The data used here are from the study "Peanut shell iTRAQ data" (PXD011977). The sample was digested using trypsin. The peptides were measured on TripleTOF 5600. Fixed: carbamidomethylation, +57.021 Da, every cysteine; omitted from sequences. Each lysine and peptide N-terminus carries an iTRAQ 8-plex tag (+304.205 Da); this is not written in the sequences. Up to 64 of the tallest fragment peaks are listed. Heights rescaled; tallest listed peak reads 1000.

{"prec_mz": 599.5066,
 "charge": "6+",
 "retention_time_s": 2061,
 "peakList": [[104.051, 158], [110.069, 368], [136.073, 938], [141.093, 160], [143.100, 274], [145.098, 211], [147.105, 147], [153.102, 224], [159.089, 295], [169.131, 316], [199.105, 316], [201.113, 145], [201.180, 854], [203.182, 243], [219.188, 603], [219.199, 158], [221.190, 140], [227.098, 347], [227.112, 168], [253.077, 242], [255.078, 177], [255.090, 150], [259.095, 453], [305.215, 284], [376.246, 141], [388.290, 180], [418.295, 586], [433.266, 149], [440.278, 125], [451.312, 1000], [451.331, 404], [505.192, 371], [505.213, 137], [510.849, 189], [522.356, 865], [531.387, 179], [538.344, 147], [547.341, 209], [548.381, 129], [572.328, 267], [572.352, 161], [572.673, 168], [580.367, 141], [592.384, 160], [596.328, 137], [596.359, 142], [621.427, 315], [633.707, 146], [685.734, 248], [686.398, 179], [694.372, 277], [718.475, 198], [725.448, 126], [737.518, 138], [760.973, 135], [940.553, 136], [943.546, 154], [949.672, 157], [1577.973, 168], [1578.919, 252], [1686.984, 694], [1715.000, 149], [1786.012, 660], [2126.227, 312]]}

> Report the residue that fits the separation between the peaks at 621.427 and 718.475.
Peak-to-peak difference 97.048; matches proline (P), residue mass 97.053.

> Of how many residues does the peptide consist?
It has 25 residues.

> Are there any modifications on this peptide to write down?
The answer is no.

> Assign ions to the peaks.
ion	m/z
y1	451.312
imm. Y	136.073
y2	522.356
a10	1686.984
b11	1786.012
internal PEYD	505.192
imm. H	110.069
y3	621.427
b15	2126.227
b10 3+	572.328
b14 3+	685.734
y4	718.475
b4 2+	510.849
b5 2+	592.384
imm. M	104.051
b3	949.672
b10	1715.000
b12 3+	633.707
b1	737.518
b7 2+	725.448

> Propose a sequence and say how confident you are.
KLVAYHEAGHALVGALMPEYDPVAK
How sure: almost certain
Also possible: nothing close

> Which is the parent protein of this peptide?
Uncharacterized protein (Ahy_B06g079784, A0A444YG83), residues 1846 to 1870 (shared; other genes: 1).

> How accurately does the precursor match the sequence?
Calculation gives m/z 599.5081, hence an error of -2.6 ppm.